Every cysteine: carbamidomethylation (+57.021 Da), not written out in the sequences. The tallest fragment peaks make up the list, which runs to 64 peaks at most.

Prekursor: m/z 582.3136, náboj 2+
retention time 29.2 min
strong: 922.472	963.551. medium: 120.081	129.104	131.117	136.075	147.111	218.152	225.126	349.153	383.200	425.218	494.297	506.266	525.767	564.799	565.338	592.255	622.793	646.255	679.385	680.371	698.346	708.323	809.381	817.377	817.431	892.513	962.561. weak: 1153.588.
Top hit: LQGWNAYLAK, almost certain
Modifications: none
Elemental formula: C55H82N14O14
Matched intensity: 43%
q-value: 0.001
Precursor neutral mass: 1162.613 Da
Order not shown by the fragments: G3-W4, Y7-L8
Marked peaks: {"y1": 147.11, "y2": 218.15, "y4": 494.30, "y5": 565.34, "y6": 679.39, "y8": 922.47, "y9^2": 525.77, "b2-NH3": 225.13, "int(NAY)": 349.15, "Y immonium": 136.08}

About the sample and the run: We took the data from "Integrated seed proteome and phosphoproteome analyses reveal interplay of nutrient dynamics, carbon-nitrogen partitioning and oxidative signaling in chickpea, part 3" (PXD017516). Sample species: Cicer arietinum. Digestion was done with trypsin. Spectrometer: TripleTOF 6600.